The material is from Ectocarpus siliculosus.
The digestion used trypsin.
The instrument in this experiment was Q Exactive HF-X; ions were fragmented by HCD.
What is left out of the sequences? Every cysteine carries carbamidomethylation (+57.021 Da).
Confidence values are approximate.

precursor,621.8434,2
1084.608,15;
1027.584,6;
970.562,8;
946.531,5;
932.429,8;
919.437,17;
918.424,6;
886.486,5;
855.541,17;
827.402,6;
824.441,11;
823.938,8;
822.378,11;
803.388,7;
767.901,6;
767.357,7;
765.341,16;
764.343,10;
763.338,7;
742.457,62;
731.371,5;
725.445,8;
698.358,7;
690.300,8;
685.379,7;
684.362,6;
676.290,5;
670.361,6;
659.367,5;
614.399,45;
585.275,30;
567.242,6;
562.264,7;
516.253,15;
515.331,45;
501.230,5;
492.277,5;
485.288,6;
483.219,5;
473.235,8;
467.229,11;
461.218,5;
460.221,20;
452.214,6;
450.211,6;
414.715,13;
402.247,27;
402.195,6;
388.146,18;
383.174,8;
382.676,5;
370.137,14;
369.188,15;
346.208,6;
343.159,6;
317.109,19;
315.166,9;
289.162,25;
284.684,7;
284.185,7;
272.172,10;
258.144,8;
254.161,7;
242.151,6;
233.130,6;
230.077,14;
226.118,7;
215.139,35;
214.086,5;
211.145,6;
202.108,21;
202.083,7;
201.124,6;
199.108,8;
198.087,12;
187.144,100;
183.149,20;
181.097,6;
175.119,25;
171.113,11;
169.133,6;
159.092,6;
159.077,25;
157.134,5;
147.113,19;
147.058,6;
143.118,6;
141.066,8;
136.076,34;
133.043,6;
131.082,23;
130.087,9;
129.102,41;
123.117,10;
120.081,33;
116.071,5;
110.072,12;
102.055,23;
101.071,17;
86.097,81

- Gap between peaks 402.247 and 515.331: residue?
  The match is leucine or isoleucine (L/I): gap 113.084, residue mass 113.084.

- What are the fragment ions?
  - 86.097: Imm-L/I
- 101.071: Imm-Q
- 131.082: a2+
- 141.066: b2-H2O+
- 159.077: b2+
- 175.119: y1+
- 198.087: b3-H2O+
- 202.083: int SGG
- 230.077: int GGN(+0.98)
- 289.162: y2+
- 317.109: int SGGN(+0.98)
- 343.159: int GGN(+0.98)I
- 370.137: b5-H2O+
- 388.146: b5+
- 402.247: y3+
- 473.235: a6+
- 483.219: b6-H2O+
- 501.230: b6+
- 515.331: y4+
- 614.399: y5+
- 742.457: y6+
- 855.541: y7+
- 970.562: y8+
- 1027.584: y9+
- 1084.608: y10+

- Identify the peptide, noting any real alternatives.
  - ASGGN(+0.98)IQVLINR: 0.99

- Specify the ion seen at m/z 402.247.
  m/z 402.247 corresponds to y3+, i.e. the last 3 residues (INR), charge 1+.

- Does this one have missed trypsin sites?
  There are none.

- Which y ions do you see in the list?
  y1, y2, y3, y4, y5, y6, y7, y8, y9 and y10.